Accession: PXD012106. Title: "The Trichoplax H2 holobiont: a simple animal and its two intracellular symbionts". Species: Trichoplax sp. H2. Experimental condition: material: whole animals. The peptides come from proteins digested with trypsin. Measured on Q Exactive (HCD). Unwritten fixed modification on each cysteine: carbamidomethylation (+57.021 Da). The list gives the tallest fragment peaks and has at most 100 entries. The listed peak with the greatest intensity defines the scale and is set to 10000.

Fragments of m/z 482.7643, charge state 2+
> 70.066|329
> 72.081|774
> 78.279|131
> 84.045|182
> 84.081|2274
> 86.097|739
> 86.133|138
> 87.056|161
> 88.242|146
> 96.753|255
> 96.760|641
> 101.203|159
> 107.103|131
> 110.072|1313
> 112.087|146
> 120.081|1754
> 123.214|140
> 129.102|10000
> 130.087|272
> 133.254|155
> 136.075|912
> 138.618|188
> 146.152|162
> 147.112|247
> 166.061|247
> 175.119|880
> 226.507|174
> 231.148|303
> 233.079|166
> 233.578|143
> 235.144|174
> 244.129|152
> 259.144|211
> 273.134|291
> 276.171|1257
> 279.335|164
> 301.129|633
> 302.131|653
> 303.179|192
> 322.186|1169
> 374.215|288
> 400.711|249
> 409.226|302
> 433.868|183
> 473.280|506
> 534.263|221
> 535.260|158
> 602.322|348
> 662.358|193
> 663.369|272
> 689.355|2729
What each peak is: 175.119: y1+ +R | 303.179: y3+ +AG | 374.215: y4+ +A | 473.280: y5+ +V | 602.322: y6+ +E | 689.355: y7+ +S | 409.226: y8++ +K | 276.171: b2+ +FK | 662.358: b6+ | 400.711: y8-NH3++ | 259.144: b2-NH3+ | 72.081: V immonium | 84.045: E-H2O immonium | 84.081: K-NH3 immonium | 112.087: R-NH3 immonium | 120.081: F immonium
Peptide: FKSEVAAGR (99%)
Mods: none; Formula: C42H69N13O13; Precursor mass error: +0.3 ppm; Source protein: EF-hand domain-containing protein (TRIADDRAFT_54774, B3RSY7); Precursor neutral mass: 963.514 Da; Residues the ladder does not order: A7-G8